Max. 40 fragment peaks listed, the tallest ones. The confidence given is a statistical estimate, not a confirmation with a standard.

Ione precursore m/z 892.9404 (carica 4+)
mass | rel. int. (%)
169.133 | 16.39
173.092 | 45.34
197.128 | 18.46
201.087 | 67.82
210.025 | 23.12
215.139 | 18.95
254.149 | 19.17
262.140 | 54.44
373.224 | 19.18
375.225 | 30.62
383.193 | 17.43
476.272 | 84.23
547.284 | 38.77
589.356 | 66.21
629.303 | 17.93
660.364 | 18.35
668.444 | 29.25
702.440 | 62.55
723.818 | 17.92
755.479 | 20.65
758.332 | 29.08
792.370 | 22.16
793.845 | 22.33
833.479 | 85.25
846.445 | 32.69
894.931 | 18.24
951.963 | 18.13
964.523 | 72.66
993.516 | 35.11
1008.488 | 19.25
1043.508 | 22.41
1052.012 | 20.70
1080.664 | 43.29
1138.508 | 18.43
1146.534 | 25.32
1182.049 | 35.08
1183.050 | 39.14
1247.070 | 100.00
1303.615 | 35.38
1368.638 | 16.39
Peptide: AELSLLGSHGDQDNTLHLNSMEELMMLLTLDK, highly likely, 90%
Mods: none
Formula: C151H250N40O53S3
Calculated monoisotopic mass: 3567.7259 Da
Precursor mass error: +1.8 ppm
Explained intensity: 52%
Cleavages seen: 12 of 31
Protein match: von Willebrand factor (vwf, A0ABM3CDC4)
Precursor neutral mass: 3567.732 Da
Residues whose order the peaks leave open: A1-E2, L3-H17, L18-N19, M21-E22, E23-L24, D31-K32
What each peak is:
- a2, 173.092
- int(TL-H2O), 197.128
- b2, 201.087
- int(TL), 215.139
- y2, 262.140
- y3, 375.225
- b4-H2O, 383.193
- y4, 476.272
- y5, 589.356
- y6, 702.440
- y7, 833.479
- b17++, 894.931
- y8, 964.523
- b19++, 1008.488
- b20++, 1052.012
- b22++, 1182.049
- b25++, 1368.638

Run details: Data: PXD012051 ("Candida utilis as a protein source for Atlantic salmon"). Sample: Salmo salar. The sample: material: blood plasma. Protein digestion was performed with trypsin. Note that the instrument was Q Exactive.